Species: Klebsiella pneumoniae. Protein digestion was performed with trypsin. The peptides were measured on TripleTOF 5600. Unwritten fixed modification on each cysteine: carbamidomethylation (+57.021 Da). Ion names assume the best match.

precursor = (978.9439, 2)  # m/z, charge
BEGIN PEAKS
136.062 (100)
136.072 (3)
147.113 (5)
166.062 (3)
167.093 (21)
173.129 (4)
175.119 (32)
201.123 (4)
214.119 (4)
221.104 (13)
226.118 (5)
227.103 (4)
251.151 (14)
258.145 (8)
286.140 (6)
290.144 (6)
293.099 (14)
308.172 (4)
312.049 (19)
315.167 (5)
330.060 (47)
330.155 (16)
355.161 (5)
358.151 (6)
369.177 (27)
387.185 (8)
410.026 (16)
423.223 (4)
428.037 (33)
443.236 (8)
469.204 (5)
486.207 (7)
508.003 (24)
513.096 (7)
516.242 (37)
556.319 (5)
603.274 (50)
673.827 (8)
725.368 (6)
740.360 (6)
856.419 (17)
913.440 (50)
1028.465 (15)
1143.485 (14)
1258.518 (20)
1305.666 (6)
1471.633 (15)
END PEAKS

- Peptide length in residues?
  Its length is 19 residues.

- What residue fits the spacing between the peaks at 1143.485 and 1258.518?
  They sit 115.033 apart, and that matches aspartate (D) (residue mass 115.027).

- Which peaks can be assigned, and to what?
  y1 +R = 175.119 | y2 +D = 290.144 | y4 +PE = 516.242 | y5 +S = 603.274 | y8 +PGV = 856.419 | y9 +G = 913.440 | y10 +D = 1028.465 | y11 +D = 1143.485 | y12 +D = 1258.518 | y14 +NV = 1471.633 | b3 +DGI = 286.140 | b4 +T = 387.185 | b4-H2O = 369.177 | a3 = 258.145 | internal TV-CO = 173.129 | internal TV = 201.123 | internal VN = 214.119 | internal PE = 227.103 | internal TVN = 315.167

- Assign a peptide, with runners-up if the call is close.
  1. DGITVNVDDDGPGVSPEDR - 0.99

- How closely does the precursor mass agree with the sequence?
  The m/z should be 978.9427 in theory, so the error is +1.2 ppm.